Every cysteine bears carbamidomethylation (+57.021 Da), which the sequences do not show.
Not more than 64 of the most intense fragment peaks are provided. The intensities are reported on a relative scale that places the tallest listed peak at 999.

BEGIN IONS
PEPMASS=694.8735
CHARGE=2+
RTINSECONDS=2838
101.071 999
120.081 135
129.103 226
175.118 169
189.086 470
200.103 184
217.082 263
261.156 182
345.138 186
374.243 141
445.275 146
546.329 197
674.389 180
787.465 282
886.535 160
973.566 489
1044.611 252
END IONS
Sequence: SEQASVLQTALNK (prob. 99%)
PTMs: none
Elemental formula: C58H101N17O22
Monoisotopic mass: 1387.7307 Da
Mass error: +1.3 ppm
Bond coverage: 10 of 12
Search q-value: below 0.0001
Measured neutral mass: 1387.732 Da
Order taken from the database: S1-E2, N12-K13
Ion assignments: 101.07 is Imm-Q; 129.10 is y1-H2O; 189.09 is a2; 200.10 is int(QA); 217.08 is b2; 261.16 is y2; 345.14 is b3; 374.24 is y3; 445.28 is y4; 546.33 is y5; 674.39 is y6; 787.47 is y7; 886.54 is y8; 973.57 is y9; 1044.61 is y10

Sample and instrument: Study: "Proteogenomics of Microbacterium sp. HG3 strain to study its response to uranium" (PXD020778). Taxonomy: Microbacterium sp. Experimental condition: strain: HG3. The proteins underwent trypsin digestion. Measurements were performed with Q Exactive HF as the instrument.